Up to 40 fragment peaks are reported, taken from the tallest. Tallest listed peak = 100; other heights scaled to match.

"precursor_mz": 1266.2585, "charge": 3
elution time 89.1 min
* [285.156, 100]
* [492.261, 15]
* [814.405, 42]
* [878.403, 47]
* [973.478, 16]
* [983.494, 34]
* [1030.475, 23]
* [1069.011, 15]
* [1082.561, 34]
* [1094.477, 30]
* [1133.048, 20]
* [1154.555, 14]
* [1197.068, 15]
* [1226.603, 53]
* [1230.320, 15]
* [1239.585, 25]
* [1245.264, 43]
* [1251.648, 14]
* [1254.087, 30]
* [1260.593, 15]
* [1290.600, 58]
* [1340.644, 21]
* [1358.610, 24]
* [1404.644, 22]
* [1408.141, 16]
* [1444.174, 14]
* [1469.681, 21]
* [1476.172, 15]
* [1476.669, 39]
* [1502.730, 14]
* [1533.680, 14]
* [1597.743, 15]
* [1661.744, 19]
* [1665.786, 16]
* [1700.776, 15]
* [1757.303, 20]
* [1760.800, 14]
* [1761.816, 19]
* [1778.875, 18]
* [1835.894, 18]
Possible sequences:
1) NGIIDSFVHVYEQYIGHYQENPVTDGEAEAVM[Oxidation]R - 90%
PTMs: oxidation on M32
Monoisotopic mass: 3795.7475 Da
Precursor mass error: +1.6 ppm
Explained intensity: 75%
Bonds covered: 15 of 32
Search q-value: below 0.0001
Order not fixed by the main ion series: N1-I3, I4-V8, Y11-Q13, H17-Y18, P22-V23, T24-D25, G26-E29, A30-R33
Peak assignments: 285.156 (b3) | 1290.600 (y12) | 1226.603 (y12-CH4SO) | 878.403 (y8) | 814.405 (y8-CH4SO) | 1476.669 (y25²⁺+i) | 983.494 (b9) | 1082.561 (b10) | 1254.087 (b21²⁺) | 1094.477 (y10) | 1030.475 (y10-CH4SO) | 1404.644 (y13) | 1469.681 (y14-CH4SO) | 1340.644 (y13-CH4SO) | 1661.744 (y15) | 1761.816 (y16-CH4SO+i) | 1778.875 (b15) | 1835.894 (b16) | 1665.786 (b14) | 492.261 (y4) | 1476.172 (y25²⁺) | 1597.743 (y15-CH4SO) | 1197.068 (b20²⁺) | 1444.174 (y25-CH4SO²⁺) | 1533.680 (y14) | 1502.730 (b13) | 1760.800 (y16-CH4SO)

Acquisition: The sample was obtained from Entamoeba histolytica HM-1:IMSS. Experimental condition: strain: HM-1:IMSS; material: trophozoites; genotype: empty vector (pEhEx-HA mock); treatment: DSP crosslinking; medium: BIS medium; extract: anti-HA co-immunoprecipitation eluate. The peptides result from digestion with trypsin. The spectra were recorded on Orbitrap Fusion Lumos.